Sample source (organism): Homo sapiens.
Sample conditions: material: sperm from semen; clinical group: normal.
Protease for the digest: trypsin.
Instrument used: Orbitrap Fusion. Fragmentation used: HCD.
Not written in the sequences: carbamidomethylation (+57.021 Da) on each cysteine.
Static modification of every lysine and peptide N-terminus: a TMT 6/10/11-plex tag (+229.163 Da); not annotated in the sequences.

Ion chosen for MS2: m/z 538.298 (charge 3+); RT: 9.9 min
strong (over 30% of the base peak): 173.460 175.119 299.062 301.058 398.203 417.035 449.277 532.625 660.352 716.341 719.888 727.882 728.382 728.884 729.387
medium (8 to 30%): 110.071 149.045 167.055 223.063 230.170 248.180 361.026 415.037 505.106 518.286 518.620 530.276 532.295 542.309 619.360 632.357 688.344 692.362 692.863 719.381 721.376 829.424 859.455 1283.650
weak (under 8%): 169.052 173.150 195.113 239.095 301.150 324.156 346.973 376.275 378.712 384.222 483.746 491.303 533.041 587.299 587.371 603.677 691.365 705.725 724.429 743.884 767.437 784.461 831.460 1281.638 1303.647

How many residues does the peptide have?
10 amino acid residues.

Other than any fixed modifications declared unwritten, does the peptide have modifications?
None to report.

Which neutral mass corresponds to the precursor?
Mass (neutral) 1611.872 Da, computed as (m/z − 1.00728) × 3.

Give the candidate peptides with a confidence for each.
GNEGEIHKDR
Conf.: 99%

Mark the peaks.
y1 175.119
y4 784.461
y5^2 449.277
y7^2 542.309
b3 530.276
b4 587.299
b5 716.341
b6 829.424
b7^2 483.746
b9^2 719.888
y4-NH3 767.437
y4-NH3^2 384.222
a5 688.344
precursor-H2O^3 532.295
precursor-NH3^3 532.625
imm(H) 110.071
tag ion 230.170

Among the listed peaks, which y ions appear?
y1, y4, y5 and y7.